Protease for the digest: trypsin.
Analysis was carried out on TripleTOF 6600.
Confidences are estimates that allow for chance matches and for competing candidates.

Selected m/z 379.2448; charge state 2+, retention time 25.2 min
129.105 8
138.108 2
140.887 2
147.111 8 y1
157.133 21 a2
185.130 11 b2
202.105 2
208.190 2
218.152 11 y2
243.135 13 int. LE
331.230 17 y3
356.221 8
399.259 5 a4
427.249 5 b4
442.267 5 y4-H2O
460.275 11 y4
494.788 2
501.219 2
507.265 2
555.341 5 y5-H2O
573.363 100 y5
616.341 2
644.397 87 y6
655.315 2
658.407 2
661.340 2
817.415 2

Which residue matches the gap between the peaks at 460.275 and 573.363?
The spacing comes out at 113.088. That corresponds to leucine or isoleucine (L/I), residue mass 113.084.

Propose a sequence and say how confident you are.
LALELAK [fairly high]

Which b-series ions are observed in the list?
b2 and b4.

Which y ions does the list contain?
y1, y2, y3, y4, y5 and y6.

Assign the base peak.
The peak at m/z 573.363 is assigned to y5, which represents the last 5 residues (LELAK), charge 1+.

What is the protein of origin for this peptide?
Protein DJ-1 homolog B (LOC101502185, A0A1S2XJ89), residues 425 to 431; number of other genes with the same peptide: 1.